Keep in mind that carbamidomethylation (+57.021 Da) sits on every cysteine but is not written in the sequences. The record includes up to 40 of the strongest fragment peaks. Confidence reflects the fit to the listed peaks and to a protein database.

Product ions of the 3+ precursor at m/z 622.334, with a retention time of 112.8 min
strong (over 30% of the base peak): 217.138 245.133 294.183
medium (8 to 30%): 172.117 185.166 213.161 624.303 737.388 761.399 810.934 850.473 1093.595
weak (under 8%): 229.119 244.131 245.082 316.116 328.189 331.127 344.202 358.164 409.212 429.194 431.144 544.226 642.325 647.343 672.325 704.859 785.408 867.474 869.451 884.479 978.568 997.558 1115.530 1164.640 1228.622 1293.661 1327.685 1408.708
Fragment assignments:
internal LV-CO	185.166
internal LV	213.161
a2+	217.138
internal LD	229.119
internal DK	244.131
b2+	245.133
y2+	294.183
internal DEA	316.116
internal VLD	328.189
internal SQD	331.127
b3+	344.202
internal LDE	358.164
y3+	409.212
internal DEAD	431.144
y5+	624.303
y11++	647.343
y12++	704.859
y6+	737.388
y13++	761.399
y14++	810.934
y7+	850.473
y15++	867.474
y8+	978.568
y9+	1093.595
y10+	1164.640
y12+	1408.708
ID: MLVLDEADKLLSQDFK - almost certain
Elemental formula: C83H137N19O27S; Explained intensity: 82%; Bond coverage: 13 of 15; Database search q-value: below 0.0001; Protein: RNA helicase (A0A8R2LZM7); Measured neutral mass: 1863.980 Da; Residues the ladder does not order: S12-Q13, F15-K16

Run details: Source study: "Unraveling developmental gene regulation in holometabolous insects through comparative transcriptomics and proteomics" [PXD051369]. Organism: Bombyx mori. Enzymatic digestion was performed using trypsin. Data were collected with HCD fragmentation on Orbitrap Exploris 480.